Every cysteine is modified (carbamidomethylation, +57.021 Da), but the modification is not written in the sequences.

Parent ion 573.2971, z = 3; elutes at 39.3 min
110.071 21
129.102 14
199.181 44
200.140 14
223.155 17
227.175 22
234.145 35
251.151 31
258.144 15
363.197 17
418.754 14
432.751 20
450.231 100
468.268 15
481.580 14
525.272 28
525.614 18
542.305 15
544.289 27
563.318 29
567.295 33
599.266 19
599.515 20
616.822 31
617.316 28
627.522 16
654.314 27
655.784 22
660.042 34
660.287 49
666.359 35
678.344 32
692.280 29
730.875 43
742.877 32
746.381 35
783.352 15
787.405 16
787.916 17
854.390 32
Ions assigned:
  234.15 y2
  654.31 y6
  783.35 y7
  854.39 y8
  616.82 y11^2
  666.36 y12^2
  730.88 y13^2
  787.41 y14^2
  544.29 y15^3
  258.14 b3
  432.75 b8^2
  468.27 b9^2
  678.34 b13^2
  742.88 b14^2
  129.10 y1-H2O
  567.30 parent-H2O^3
  110.07 immonium H
Proposed peptides:
- SGLEVHKIAEGFSESK - 0.99
Mods: none
Molecular formula: C75H120N20O26
Monoisotopic mass: 1716.8683 Da
Mass error: +0.7 ppm
Matched intensity: 41%
Bond coverage: 10 of 15
Protein: BTB/POZ domain-containing protein KCTD3 (KCTD3, Q9Y597)
Location: 724-739
Neutral mass: 1716.869 Da

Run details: The sample was prepared from Homo sapiens. Precursor fragmentation: HCD.